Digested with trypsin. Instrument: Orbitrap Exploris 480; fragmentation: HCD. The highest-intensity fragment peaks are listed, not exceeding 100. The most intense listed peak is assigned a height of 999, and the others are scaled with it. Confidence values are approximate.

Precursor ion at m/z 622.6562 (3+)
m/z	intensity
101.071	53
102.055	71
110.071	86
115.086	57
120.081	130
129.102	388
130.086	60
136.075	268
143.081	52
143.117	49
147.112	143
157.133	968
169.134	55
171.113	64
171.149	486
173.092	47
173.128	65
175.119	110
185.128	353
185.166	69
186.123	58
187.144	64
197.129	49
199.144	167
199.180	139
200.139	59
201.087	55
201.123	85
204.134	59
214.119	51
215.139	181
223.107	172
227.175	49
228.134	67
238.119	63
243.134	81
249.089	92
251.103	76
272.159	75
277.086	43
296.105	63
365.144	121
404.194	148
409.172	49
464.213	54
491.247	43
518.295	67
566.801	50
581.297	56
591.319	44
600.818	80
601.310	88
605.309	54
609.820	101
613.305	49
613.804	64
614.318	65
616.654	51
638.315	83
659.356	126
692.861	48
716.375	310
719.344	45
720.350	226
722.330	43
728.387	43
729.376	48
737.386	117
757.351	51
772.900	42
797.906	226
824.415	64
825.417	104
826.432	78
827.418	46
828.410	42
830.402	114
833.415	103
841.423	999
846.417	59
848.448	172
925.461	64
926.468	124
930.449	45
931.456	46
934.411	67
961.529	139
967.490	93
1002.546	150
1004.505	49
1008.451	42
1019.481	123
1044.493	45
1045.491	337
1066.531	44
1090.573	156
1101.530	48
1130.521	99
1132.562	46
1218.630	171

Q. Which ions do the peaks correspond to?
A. y1 +R = 175.119, y4 +ELT = 518.295, y6 +SD = 720.350, y7 +K = 848.448, y8 +I = 961.529, y9 +E = 1090.573, y10 +Q = 1218.630, y10(2+) = 609.820, y11(2+) +V = 659.356, y12(2+) +N = 716.375, y13(2+) +Y = 797.906, y14(2+) +S = 841.423, b2 +AL = 185.128, b3 +S = 272.159, y3-18(2+) = 186.123, y10-18(2+) = 600.818, y10-17(2+) = 601.310, a2 = 157.133, prec-18(3+) = 616.654, int(LS-28) = 173.128, int(LT-28) = 187.144, int(LT-18) = 197.129, int(VQ-28) = 200.139, int(LS) = 201.123, int(NV) = 214.119, int(LT) = 215.139, int(SY-28) = 223.107, int(VQ) = 228.134, int(EI) = 243.134, int(SY) = 251.103, int(SYN) = 365.144, int(SYNV) = 464.213, immonium Q = 101.071, immonium E = 102.055, immonium Y = 136.075

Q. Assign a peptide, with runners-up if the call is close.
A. ALSYNVQEIKSDELTR (99%)
Looks chimeric with: IGM(+15.99)TSVFSAEGK/2 at m/z 621.80, with y1 = 147.112, b2 = 171.113, y2 = 204.134, y5 = 491.247, y6 = 638.315, y7 = 737.386, y8 = 824.415, y9 = 925.461